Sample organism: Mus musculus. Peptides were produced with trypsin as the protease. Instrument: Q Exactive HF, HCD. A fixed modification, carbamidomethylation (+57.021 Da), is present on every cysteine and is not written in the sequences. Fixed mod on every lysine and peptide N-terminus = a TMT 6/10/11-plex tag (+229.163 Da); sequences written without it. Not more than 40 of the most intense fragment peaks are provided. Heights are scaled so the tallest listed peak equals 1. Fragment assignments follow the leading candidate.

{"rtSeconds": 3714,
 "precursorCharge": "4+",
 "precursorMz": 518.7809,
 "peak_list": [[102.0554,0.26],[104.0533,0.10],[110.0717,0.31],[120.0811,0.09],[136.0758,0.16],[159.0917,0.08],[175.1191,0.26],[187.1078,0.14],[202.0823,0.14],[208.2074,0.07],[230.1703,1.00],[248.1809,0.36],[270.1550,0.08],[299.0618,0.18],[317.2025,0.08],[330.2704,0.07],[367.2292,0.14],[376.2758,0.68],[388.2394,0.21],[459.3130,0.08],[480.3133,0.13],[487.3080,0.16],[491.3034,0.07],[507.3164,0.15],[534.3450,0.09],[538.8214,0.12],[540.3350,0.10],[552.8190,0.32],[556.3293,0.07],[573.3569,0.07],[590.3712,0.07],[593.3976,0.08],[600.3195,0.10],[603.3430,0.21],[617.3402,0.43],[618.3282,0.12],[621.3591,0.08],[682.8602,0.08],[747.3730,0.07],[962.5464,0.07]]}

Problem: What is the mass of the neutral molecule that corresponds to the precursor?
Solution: 2071.094 Da, the result of (m/z minus 1.00728) times 4.

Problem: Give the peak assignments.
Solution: y(1) +K at 376.28, y(2) +M at 507.32, y(3) +N at 621.36, b(1) +S at 317.20, b(2) +A at 388.24, b(4) +ET at 618.33, b(5) +E at 747.37, b(6)++ +K at 552.82, b(7)++ +E at 617.34, b(4)-H2O at 600.32, E immonium at 102.06, M immonium at 104.05, cleaved tag at 230.17

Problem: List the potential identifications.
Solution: SAETEKEM[Oxidation]ANMK
Est. probability: 0.98

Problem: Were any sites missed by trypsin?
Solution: 1 (after K6).

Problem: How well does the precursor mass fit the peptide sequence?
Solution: Computed m/z 518.7797, giving +2.3 ppm error.

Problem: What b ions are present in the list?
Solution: b1, b2, b4, b5, b6 and b7.